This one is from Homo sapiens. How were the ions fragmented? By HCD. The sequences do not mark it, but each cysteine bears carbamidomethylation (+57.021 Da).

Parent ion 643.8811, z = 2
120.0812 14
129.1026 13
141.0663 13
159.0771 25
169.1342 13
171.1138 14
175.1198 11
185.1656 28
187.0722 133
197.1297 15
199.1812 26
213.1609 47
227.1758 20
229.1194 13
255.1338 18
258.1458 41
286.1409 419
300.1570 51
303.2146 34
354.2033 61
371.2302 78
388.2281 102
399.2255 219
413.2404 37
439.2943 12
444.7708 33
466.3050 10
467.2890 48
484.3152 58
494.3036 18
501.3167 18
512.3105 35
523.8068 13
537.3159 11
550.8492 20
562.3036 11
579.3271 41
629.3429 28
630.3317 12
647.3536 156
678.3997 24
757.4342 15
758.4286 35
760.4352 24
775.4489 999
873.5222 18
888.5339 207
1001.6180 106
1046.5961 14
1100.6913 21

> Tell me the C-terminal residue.
Lysine [K].

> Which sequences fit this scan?
GEVLLPVFERK
How sure: 99%

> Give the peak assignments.
immonium F (120.0812), y1-18 (129.1026), a2 (159.0771), internal PV-28 (169.1342), internal VL-28 (185.1656), b2 (187.0722), internal PV (197.1297), internal LL-28 (199.1812), internal VL (213.1609), internal LL (227.1758), internal EV (229.1194), a3 (258.1458), b3 (286.1409), y2 (303.2146), a4 (371.2302), y6^2 (388.2281), b4 (399.2255), y7^2 (444.7708), a5 (484.3152), b5-18 (494.3036), y8^2 (501.3167), b5 (512.3105), y9^2 (550.8492), y4-17 (562.3036), y4 (579.3271), internal PVFER (629.3429), y5 (678.3997), y6-18 (757.4342), y6-17 (758.4286), y6 (775.4489), y7 (888.5339), y8 (1001.6180), y9 (1100.6913)

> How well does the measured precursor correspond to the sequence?
A theoretical m/z of 643.8770 puts the error at +6.4 ppm.

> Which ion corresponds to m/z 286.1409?
m/z 286.1409 = b3; the first 3 residues (GEV), charge 1+.